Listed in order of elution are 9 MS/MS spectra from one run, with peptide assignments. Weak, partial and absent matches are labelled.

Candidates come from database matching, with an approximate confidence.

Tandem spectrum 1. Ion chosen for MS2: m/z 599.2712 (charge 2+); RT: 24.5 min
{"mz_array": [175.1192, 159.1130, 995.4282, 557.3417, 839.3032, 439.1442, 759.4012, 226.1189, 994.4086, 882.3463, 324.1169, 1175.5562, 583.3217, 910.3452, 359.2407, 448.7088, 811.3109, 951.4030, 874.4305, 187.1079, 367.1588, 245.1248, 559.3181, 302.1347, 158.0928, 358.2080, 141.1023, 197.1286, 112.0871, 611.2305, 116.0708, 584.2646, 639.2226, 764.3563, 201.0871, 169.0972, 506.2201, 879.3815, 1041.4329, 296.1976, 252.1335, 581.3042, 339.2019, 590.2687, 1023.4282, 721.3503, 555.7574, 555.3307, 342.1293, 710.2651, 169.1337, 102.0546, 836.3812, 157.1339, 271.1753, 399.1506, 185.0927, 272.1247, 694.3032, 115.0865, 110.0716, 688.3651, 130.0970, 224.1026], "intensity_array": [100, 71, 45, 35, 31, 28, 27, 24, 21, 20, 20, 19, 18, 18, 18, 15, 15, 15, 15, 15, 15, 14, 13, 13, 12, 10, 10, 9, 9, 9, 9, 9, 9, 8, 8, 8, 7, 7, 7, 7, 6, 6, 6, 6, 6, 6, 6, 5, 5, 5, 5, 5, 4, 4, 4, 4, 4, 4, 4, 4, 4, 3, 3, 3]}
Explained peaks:
* 175.1192 = y1+ +R
* 359.2407 = y3+ +AI
* 559.3181 = y5+ +AE
* 688.3651 = y6+ +E
* 759.4012 = y7+ +A
* 874.4305 = y8+ +D
* 506.2201 = y9++ +D(na)
* 555.7574 = y10++ +V
* 187.1079 = b2+ +SV
* 324.1169 = b3+ +D(na)
* 439.1442 = b4+ +D
* 639.2226 = b6+ +AE
* 710.2651 = b7+ +A
* 839.3032 = b8+ +E
* 910.3452 = b9+ +A
* 1023.4282 = b10+ +I
* 158.0928 = y1-NH3+
* 271.1753 = y2-NH3+
* 994.4086 = y9-NH3+
* 169.0972 = b2-H2O+
* 159.1130 = a2+
* 611.2305 = a6+
* 811.3109 = a8+
* 882.3463 = a9+
* 995.4282 = a10+
* 590.2687 = prec-H2O++
* 201.0871 = AE internal
* 272.1247 = AEA internal
* 102.0546 = imm(E)
* 112.0871 = imm(R-NH3)
Putative peptide: SVDDAEAEAIR with a sodium ion in place of a proton (+21.982 Da); the site is not settled
Estimated confidence: highly likely, 90%
Alternatives: none
Neutral mass: 1196.528 Da

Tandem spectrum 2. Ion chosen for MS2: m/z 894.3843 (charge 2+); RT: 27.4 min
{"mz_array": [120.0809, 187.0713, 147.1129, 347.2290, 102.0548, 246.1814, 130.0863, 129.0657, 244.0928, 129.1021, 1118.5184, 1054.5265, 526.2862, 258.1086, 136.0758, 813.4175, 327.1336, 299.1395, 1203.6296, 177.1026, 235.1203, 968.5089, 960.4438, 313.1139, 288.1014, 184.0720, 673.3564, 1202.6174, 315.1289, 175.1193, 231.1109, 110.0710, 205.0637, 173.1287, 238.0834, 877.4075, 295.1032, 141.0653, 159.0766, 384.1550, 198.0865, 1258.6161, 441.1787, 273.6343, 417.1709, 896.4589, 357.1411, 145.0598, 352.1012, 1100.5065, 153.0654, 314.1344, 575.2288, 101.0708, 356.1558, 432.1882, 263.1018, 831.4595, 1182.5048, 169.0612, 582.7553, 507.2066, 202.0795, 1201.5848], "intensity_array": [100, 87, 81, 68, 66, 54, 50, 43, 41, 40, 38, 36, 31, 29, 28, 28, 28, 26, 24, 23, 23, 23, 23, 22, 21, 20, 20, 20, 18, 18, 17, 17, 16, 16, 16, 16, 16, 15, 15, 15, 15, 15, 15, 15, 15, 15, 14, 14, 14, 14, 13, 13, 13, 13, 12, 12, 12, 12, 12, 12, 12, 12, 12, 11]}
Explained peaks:
* 147.1129 = y1+ +K
* 246.1814 = y2+ +V
* 347.2290 = y3+ +T
* 877.4075 = y7+
* 129.0657 = b2+ +AG
* 258.1086 = b3+ +E
* 315.1289 = b4+ +G
* 129.1021 = y1-H2O+
* 130.0863 = y1-NH3+
* 960.4438 = y8-CH4SO+
* 1118.5184 = y10-CH4SO+
* 582.7553 = y10-H2O++
* 384.1550 = b5-H2O+
* 101.0708 = a2+
* 244.0928 = GEG internal
* 102.0548 = imm(E)
* 120.0809 = imm(F)
* 136.0758 = imm(Y)
Putative peptide: AGEGSGFGTM(ox)GM(diox)FYTVK
Estimated confidence: highly likely, 90%
Alternatives: none
Mass error: -0.1 ppm
Neutral mass: 1786.754 Da

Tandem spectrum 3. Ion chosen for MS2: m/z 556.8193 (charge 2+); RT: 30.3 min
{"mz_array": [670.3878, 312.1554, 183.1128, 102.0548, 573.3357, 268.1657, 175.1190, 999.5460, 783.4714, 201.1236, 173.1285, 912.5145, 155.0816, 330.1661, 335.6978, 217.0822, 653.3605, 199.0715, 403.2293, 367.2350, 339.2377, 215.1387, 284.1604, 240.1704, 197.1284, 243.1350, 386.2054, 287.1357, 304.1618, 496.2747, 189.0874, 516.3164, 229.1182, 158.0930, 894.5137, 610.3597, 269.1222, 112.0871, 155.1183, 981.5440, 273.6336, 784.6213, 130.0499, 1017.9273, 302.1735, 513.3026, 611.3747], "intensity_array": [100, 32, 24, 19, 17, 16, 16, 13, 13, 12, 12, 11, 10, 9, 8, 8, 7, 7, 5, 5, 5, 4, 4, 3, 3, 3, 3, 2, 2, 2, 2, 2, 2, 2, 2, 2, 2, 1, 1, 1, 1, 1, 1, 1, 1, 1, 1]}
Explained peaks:
* 175.1190 = y1+ +R
* 304.1618 = y2+ +E
* 403.2293 = y3+ +V
* 516.3164 = y4+ +I
* 573.3357 = y5+ +G
* 670.3878 = y6+ +P
* 335.6978 = y6++
* 783.4714 = y7+ +L
* 912.5145 = y8+ +E
* 999.5460 = y9+ +S
* 201.1236 = b2+ +LS
* 330.1661 = b3+ +E
* 158.0930 = y1-NH3+
* 287.1357 = y2-NH3+
* 386.2054 = y3-NH3+
* 653.3605 = y6-NH3+
* 981.5440 = y9-H2O+
* 183.1128 = b2-H2O+
* 312.1554 = b3-H2O+
* 173.1285 = a2+
* 302.1735 = a3+
* 155.0816 = PG internal
* 189.0874 = SE-CO internal
* 199.0715 = SE-H2O internal
* 215.1387 = EL-CO internal
* 217.0822 = SE internal
* 229.1182 = VE internal
* 243.1350 = EL internal
* 268.1657 = LPG internal
* 367.2350 = PGIV internal
* 496.2747 = PGIVE internal
* 102.0548 = imm(E)
* 112.0871 = imm(R-NH3)
Putative peptide: LSELPGIVER
Estimated confidence: almost certain, 99%
Alternatives: none
Mass error: +0.3 ppm
Neutral mass: 1111.624 Da
Specificity: one end was not made by the enzyme

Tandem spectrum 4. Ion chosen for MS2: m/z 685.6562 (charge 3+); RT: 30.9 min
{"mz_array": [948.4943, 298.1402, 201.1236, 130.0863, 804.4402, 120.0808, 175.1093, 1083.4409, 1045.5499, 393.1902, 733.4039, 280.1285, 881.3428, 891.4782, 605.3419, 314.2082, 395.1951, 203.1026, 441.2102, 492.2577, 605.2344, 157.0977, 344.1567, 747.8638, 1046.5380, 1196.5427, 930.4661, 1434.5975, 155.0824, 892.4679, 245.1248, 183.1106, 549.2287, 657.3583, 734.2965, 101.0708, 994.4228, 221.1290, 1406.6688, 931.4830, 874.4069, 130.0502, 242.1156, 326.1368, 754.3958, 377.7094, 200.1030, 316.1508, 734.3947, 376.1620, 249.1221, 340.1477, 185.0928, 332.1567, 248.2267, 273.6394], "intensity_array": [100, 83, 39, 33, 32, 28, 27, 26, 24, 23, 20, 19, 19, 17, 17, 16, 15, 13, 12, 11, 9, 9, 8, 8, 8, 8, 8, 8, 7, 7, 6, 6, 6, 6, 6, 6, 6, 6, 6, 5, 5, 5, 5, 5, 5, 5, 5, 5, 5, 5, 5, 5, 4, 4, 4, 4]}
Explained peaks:
* 393.1902 = y3+ +MSR
* 492.2577 = y4+ +V
* 605.3419 = y5+ +I
* 733.4039 = y6+ +Q
* 804.4402 = y7+ +A
* 891.4782 = y8+ +S
* 948.4943 = y9+ +G
* 881.3428 = b7+
* 994.4228 = b8+ +L
* 245.1248 = y2-NH3+
* 376.1620 = y3-NH3+
* 930.4661 = y9-H2O+
* 931.4830 = y9-NH3+
* 249.1221 = a2+
* 344.1567 = GSAQ internal
* 101.0708 = imm(Q)
* 120.0808 = imm(F)
Putative peptide: FESMRDDLP(ox)GSAQIVMSR
Estimated confidence: highly likely, 90%
Alternatives: none
Mass error: -4.5 ppm
Neutral mass: 2053.947 Da
Specificity: one end was not made by the enzyme

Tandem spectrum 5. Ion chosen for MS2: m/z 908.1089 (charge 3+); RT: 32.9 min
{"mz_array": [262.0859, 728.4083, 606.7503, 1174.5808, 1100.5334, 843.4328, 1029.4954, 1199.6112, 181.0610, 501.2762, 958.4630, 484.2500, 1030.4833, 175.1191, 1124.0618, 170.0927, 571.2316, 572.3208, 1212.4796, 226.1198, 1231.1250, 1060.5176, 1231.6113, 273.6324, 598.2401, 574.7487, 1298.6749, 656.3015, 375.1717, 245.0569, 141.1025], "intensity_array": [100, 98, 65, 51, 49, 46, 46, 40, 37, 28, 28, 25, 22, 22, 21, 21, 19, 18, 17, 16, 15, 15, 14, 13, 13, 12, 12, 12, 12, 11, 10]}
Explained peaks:
* 175.1191 = y1+ +R
* 501.2762 = y4+ +PQT
* 572.3208 = y5+ +A
* 728.4083 = y7+ +GV
* 843.4328 = y8+ +D
* 958.4630 = y9+ +D
* 1029.4954 = y10+ +A
* 1100.5334 = y11+ +A
* 1199.6112 = y12+ +V
* 1298.6749 = y13+ +V
* 1124.0618 = y23++
* 1174.5808 = y24++ +T
* 1231.1250 = y25++ +I
* 262.0859 = b2+ +NM(ox)
* 375.1717 = b3+ +I
* 1212.4796 = b12+
* 484.2500 = y4-NH3+
* 245.0569 = b2-NH3+
* 226.1198 = PQ internal
Putative peptide: NM(ox)ITGASQADNAVLVVAADDGVAPQTR plus a sodium ion in place of a proton (+21.982 Da), site not determined
Estimated confidence: highly likely, 90%
Alternatives: none
Neutral mass: 2721.305 Da

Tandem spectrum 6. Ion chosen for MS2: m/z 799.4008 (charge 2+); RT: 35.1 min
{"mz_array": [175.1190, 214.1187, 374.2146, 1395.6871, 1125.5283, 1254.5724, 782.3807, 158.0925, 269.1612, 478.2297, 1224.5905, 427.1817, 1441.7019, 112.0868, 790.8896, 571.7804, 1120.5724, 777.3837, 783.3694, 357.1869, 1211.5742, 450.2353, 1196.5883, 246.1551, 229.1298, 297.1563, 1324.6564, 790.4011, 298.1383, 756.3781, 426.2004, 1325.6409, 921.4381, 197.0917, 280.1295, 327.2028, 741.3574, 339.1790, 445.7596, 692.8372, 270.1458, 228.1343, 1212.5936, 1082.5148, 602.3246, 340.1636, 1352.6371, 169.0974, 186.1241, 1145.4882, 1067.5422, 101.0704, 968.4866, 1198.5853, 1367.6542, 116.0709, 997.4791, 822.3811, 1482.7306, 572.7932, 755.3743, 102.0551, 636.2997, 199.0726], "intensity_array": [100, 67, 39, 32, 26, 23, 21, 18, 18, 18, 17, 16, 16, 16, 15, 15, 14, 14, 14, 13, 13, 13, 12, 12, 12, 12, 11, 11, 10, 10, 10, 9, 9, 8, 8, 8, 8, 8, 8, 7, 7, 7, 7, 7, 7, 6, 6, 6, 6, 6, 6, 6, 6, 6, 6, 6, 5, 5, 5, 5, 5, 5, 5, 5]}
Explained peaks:
* 175.1190 = y1+ +R
* 246.1551 = y2+ +A
* 374.2146 = y3+ +Q
* 602.3246 = y5+ +VE
* 1120.5724 = y10+
* 636.2997 = y11++ +E(na)
* 692.8372 = y12++ +I
* 214.1187 = b2+ +VN
* 327.2028 = b3+ +I
* 478.2297 = b4+ +E(na)
* 1224.5905 = b11+
* 1352.6371 = b12+ +Q
* 158.0925 = y1-NH3+
* 229.1298 = y2-NH3+
* 357.1869 = y3-NH3+
* 450.2353 = y8-NH3++
* 1254.5724 = y11-NH3+
* 1367.6542 = y12-NH3+
* 741.3574 = y13-NH3++
* 197.0917 = b2-NH3+
* 186.1241 = a2+
* 1196.5883 = a11+
* 1324.6564 = a12+
* 790.4011 = prec-H2O++
* 790.8896 = prec-NH3++
* 228.1343 = NI internal
* 101.0704 = imm(Q)
* 102.0551 = imm(E)
* 112.0868 = imm(R-NH3)
Putative peptide: VNIEGFVNTVEQAR and a sodium ion in place of a proton (+21.982 Da), position not fixed by the fragments
Estimated confidence: highly likely, 90%
Alternatives: none
Neutral mass: 1596.787 Da

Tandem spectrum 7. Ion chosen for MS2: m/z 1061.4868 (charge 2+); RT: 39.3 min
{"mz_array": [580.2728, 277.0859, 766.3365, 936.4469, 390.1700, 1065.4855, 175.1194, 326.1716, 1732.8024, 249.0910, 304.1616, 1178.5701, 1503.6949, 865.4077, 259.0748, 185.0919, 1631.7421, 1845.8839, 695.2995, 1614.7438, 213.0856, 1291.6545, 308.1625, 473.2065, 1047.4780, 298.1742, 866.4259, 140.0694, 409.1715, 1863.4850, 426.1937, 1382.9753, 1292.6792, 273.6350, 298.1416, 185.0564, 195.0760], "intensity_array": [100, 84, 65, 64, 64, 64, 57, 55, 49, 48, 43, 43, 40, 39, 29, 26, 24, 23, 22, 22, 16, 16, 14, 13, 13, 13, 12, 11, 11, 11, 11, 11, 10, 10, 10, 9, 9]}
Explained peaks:
* 175.1194 = y1+ +R
* 304.1616 = y2+ +E
* 580.2728 = y4+ +FE
* 695.2995 = y5+ +D
* 766.3365 = y6+ +A
* 865.4077 = y7+ +V
* 936.4469 = y8+ +A
* 1065.4855 = y9+ +E
* 1178.5701 = y10+ +L
* 1291.6545 = y11+ +L
* 1503.6949 = y13+ +D(-h2o)D
* 1631.7421 = y14+ +Q
* 1732.8024 = y15+ +T
* 1845.8839 = y16+ +L
* 277.0859 = b2+ +M(ox)E
* 390.1700 = b3+ +L
* 1047.4780 = y9-H2O+
* 213.0856 = b2-CH4SO+
* 259.0748 = b2-H2O+
* 326.1716 = b3-CH4SO+
* 473.2065 = b4-H2O+
* 249.0910 = a2+
Putative peptide: M(ox)ELTQD(-h2o)DLLEAVADFEER
Estimated confidence: about even, 45%
Alternatives: M(ox)ELTQDD(-h2o)LLEAVADFEER - about even, 45%
Localization is not certain.
Neutral mass: 2120.959 Da

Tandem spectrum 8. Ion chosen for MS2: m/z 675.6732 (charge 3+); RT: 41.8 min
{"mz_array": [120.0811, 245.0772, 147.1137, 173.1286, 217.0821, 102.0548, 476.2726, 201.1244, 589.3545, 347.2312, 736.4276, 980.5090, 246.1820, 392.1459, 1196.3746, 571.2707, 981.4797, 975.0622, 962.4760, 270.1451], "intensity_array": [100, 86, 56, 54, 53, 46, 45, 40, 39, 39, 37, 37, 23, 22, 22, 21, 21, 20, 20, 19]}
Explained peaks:
* 147.1137 = y1+ +K
* 246.1820 = y2+ +V
* 347.2312 = y3+ +T
* 476.2726 = y4+ +E
* 589.3545 = y5+ +L
* 736.4276 = y6+ +F
* 980.5090 = y8+ +DE
* 201.1244 = b2+ +LS
* 270.1451 = b3-H2O+
* 571.2707 = b6-H2O+
* 173.1286 = a2+
* 217.0821 = SE internal
* 245.0772 = DE internal
* 392.1459 = DEF internal
* 102.0548 = imm(E)
* 120.0811 = imm(F)
Putative peptide: LSSEATVDELDEFLETVK
Estimated confidence: highly likely, 90%
Alternatives: none
Mass error: +6.9 ppm
Neutral mass: 2023.998 Da

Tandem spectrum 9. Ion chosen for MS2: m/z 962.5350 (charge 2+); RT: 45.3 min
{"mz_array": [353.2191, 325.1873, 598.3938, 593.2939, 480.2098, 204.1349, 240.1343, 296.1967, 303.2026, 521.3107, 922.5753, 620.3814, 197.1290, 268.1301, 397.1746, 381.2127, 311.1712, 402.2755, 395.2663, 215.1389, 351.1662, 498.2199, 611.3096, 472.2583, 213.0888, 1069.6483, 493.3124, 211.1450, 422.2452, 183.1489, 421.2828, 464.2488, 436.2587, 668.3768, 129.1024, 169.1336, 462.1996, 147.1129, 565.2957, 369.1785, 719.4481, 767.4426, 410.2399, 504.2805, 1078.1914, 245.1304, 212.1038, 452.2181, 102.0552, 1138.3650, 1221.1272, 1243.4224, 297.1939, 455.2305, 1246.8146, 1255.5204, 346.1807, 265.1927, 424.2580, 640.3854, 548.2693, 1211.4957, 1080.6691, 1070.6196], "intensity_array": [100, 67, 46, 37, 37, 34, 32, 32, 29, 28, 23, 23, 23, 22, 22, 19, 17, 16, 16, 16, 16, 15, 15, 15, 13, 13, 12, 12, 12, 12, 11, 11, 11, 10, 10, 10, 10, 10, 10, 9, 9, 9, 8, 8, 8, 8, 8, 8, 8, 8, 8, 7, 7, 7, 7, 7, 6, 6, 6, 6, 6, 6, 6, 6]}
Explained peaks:
* 147.1129 = y1+ +K
* 204.1349 = y2+ +G
* 303.2026 = y3+ +V
* 402.2755 = y4+ +V
* 598.3938 = y6+ +PV
* 922.5753 = y9+ +PLN
* 1069.6483 = y10+ +F
* 268.1301 = b3+ +ID(-h2o)G
* 381.2127 = b4+ +L
* 611.3096 = b6+ +ET
* 129.1024 = y1-H2O+
* 593.2939 = b6-H2O+
* 240.1343 = a3+
* 353.2191 = a4+
* 296.1967 = PVV internal
* 311.1712 = NPV internal
* 325.1873 = PLN internal
* 346.1807 = TLM internal
* 395.2663 = PVVV internal
* 397.1746 = D(-h2o)GLE internal
* 410.2399 = NPVV internal
* 424.2580 = LNPV internal
* 472.2583 = FPLN internal
* 521.3107 = PLNPV internal
* 620.3814 = PLNPVV internal
* 102.0552 = imm(E)
Putative peptide: ID(-h2o)GLETLMFPLNPVVVGK
Estimated confidence: highly likely, 85%
Alternatives: none
Mass error: +0.8 ppm
Neutral mass: 1923.055 Da

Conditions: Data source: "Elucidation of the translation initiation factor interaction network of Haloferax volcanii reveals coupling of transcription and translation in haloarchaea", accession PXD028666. Source species: Haloferax volcanii. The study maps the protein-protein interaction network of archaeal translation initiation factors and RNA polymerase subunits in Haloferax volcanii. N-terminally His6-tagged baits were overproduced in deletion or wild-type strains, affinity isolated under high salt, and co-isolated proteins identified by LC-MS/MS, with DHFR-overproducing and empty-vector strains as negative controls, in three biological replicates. Conditions of this sample: material: cytoplasmic extract, nickel affinity eluate; extract: His6-tag co-affinity isolation, tryptic digest. The proteins had been digested by trypsin. Tandem mass spectra were obtained on LTQ Orbitrap Velos by means of HCD fragmentation.